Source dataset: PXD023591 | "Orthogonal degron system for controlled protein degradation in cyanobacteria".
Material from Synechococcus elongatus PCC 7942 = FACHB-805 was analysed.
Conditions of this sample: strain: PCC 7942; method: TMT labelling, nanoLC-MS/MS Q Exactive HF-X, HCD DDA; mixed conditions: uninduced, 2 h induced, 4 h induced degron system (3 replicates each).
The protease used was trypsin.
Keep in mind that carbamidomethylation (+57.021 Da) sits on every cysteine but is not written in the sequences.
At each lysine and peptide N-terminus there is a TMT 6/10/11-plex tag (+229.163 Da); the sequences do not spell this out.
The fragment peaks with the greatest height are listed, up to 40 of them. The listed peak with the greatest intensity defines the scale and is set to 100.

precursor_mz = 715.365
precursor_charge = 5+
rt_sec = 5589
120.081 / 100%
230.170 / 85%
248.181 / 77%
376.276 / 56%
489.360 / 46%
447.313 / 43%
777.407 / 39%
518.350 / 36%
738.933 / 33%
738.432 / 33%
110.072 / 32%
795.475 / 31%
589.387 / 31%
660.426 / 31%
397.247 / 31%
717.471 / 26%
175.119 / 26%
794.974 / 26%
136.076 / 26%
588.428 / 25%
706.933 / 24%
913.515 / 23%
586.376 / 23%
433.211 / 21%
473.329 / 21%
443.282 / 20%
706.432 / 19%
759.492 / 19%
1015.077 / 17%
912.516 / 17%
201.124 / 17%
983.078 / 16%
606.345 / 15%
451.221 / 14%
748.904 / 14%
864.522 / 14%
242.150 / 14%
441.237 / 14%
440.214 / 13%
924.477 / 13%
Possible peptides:
  VNYNGFSGSDGGVNTNNFAEAELQVVAAAAK, probability 0.90
Elemental formula: C150[13C]8H244N40[15N]2O52 | Monoisotopic mass: 3571.7949 Da | Matched intensity: 45% | Protein: Photosystem I reaction center subunit IV (psaE, Q31NL7) | Location: 44-74 | Precursor neutral mass: 3571.789 Da | Order not fixed by the main ion series: V1-N2, N4-G5, S7-V25
Fragment annotation: imm. F = 120.081, whole tag = 230.170, y1 = 376.276, y2 = 447.313, b5 = 777.407, y3 = 518.350, y4 = 589.387, y5 = 660.426, imm. Y = 136.076, b2 = 443.282, y6 = 759.492, b3 = 606.345, int. VAA = 242.150, b6 = 924.477